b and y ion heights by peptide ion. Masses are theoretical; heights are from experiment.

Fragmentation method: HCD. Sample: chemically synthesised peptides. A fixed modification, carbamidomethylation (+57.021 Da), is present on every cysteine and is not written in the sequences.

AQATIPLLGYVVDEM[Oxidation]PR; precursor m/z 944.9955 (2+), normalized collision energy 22
200.1030 5.0 (b2)
271.1401 5.0 (b3)
272.1717 3.0 (y2)
372.1878 10.0 (b4)
419.2071 2.0 (y3)
485.2718 33.0 (b5)
548.2497 3.0 (y4)
663.2767 5.0 (y5)
695.4086 3.0 (b7)
702.8632 21.0 (y12^2)
759.4053 4.0 (y13^2)
762.3451 5.0 (y6)
808.4927 7.0 (b8)
809.9291 1.0 (y14^2)
845.4476 4.0 (y15^2)
861.4135 5.0 (y7)
865.5142 2.0 (b9)
1024.4768 5.0 (y8)
1028.5775 2.0 (b10)
1081.4983 24.0 (y9)
1127.6459 2.0 (b11)
1194.5823 6.0 (y10)
1226.7144 1.0 (b12)
1307.6664 2.0 (y11)
1341.7413 2.0 (b13)
1404.7191 100.0 (y12)
1517.8032 3.0 (y13)
1618.8510 2.0 (y14)
1689.8881 1.0 (y15)

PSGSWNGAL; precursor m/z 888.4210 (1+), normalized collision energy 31
185.0921 32.0 (b2)
242.1135 55.0 (b3)
329.1456 100.0 (b4)
515.2249 56.0 (b5)
629.2678 63.0 (b6)
757.3264 34.0 (b8)

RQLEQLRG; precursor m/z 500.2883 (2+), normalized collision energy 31
462.7723 66.7 (b7^2)
473.2831 33.3 (y4)
527.2936 100.0 (b4)
655.3522 100.0 (b5)
715.4097 66.7 (y6)
768.4363 33.3 (b6)
843.4683 66.7 (y7)

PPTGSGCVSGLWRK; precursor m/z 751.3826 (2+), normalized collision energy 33
147.1128 4.0 (y1)
195.1128 7.0 (b2)
296.1605 8.0 (b3)
303.2139 5.0 (y2)
353.1819 4.0 (b4)
440.2140 4.0 (b5)
489.2932 6.0 (y3)
575.2953 4.0 (y10^2)
602.3773 3.0 (y4)
603.8060 11.0 (y11^2)
654.3299 19.0 (y12^2)
678.3299 15.0 (b13^2)
702.8563 100.0 (y13^2)
746.4308 24.0 (y6)
756.3345 3.0 (b8)
843.3665 2.0 (b9)
845.4992 11.0 (y7)
1005.5298 8.0 (y8)
1013.4720 4.0 (b11)
1062.5513 15.0 (y9)
1149.5834 11.0 (y10)
1206.6049 33.0 (y11)
1307.6525 34.0 (y12)
1404.7052 32.0 (y13)

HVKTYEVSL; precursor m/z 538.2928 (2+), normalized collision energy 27
110.0706 19.0 (imm H)
132.1019 35.0 (y1)
219.1339 100.0 (y2)
237.1346 29.0 (b2)
318.2024 7.0 (y3)
365.2296 4.0 (b3)
379.6952 16.0 (b6^2)
420.2291 9.0 (y7^2)
429.2294 72.0 (b7^2)
466.2773 6.0 (b4)
472.7455 50.0 (b8^2)
629.3406 6.0 (b5)
758.3832 45.0 (b6)
839.4509 29.0 (y7)
857.4516 72.0 (b7)
938.5193 13.0 (y8)
944.4836 16.0 (b8)

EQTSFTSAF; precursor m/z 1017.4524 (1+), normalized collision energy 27
258.1085 100.0 (b2)
359.1561 79.6 (b3)
425.2031 50.0 (y4)
446.1881 55.6 (b4)
593.2566 64.8 (b5)
694.3043 53.7 (b6)
760.3512 31.5 (y7)
852.3734 59.3 (b8)

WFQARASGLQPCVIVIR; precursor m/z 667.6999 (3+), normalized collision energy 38
175.1190 24.0 (y1)
288.2030 6.0 (y2)
334.1550 4.0 (b2)
387.2714 10.0 (y3)
428.7573 12.0 (y7^2)
462.2136 2.0 (b3)
500.3555 24.0 (y4)
599.4239 24.0 (y5)
689.3518 4.0 (b5)
759.4545 30.0 (y6)
770.4431 8.0 (y14^2)
834.4724 13.0 (y15^2)
856.5073 100.0 (y7)
904.4424 15.0 (b8)
908.0065 13.0 (y16^2)
984.5659 4.0 (y8)
1017.5265 18.0 (b9)
1145.5851 10.0 (b10)

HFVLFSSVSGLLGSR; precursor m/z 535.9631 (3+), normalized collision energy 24
175.1190 4.0 (y1)
262.1510 5.0 (y2)
273.1739 4.0 (y5^2)
301.6847 2.0 (y6^2)
319.1725 64.0 (y3)
322.6814 7.0 (b5^2)
345.2007 13.0 (y7^2)
384.2030 2.0 (b3)
394.7349 8.0 (y8^2)
409.7134 4.0 (b7^2)
432.2565 44.0 (y4)
438.2509 5.0 (y9^2)
459.2476 14.0 (b8^2)
481.7669 2.0 (y10^2)
497.2871 11.0 (b4)
502.7636 26.0 (b9^2)
531.2744 6.0 (b10^2)
545.3406 17.0 (y5)
587.8164 19.0 (b11^2)
602.3621 53.0 (y6)
644.3555 17.0 (b5)
689.3940 100.0 (y7)
731.3875 8.0 (b6)
788.4625 8.0 (y8)
818.4196 22.0 (b7)
875.4945 2.0 (y9)
917.4880 10.0 (b8)
1061.5415 16.0 (b10)
1174.6255 9.0 (b11)

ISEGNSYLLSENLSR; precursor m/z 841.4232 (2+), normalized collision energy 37
175.1190 21.0 (y1)
201.1234 14.0 (b2)
262.1510 13.0 (y2)
330.1660 2.0 (b3)
375.2350 9.0 (y3)
489.2780 33.0 (y4)
501.2303 2.0 (b5)
588.2624 2.0 (b6)
618.3206 17.0 (y5)
705.3526 93.0 (y6)
818.4366 100.0 (y7)
931.5208 84.0 (y8)
1094.5841 51.0 (y9)
1181.6161 40.0 (y10)
1295.6591 13.0 (y11)
1352.6804 30.0 (y12)
1481.7230 11.0 (y13)
1568.7551 12.0 (y14)

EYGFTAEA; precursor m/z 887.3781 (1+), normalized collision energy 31
219.0975 47.2 (y2)
290.1347 34.0 (y3)
293.1132 56.6 (b2)
350.1347 100.0 (b3)
391.1823 30.2 (y4)
497.2031 30.2 (b4)
669.2878 28.3 (b6)

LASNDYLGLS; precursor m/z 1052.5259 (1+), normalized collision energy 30
185.1284 26.8 (b2)
272.1605 13.4 (b3)
386.2034 9.8 (b4)
389.2395 13.4 (y4)
501.2303 100.0 (b5)
552.3028 11.0 (y5)
664.2937 96.3 (b6)
777.3777 29.3 (b7)
834.3992 54.9 (b8)
947.4833 12.2 (b9)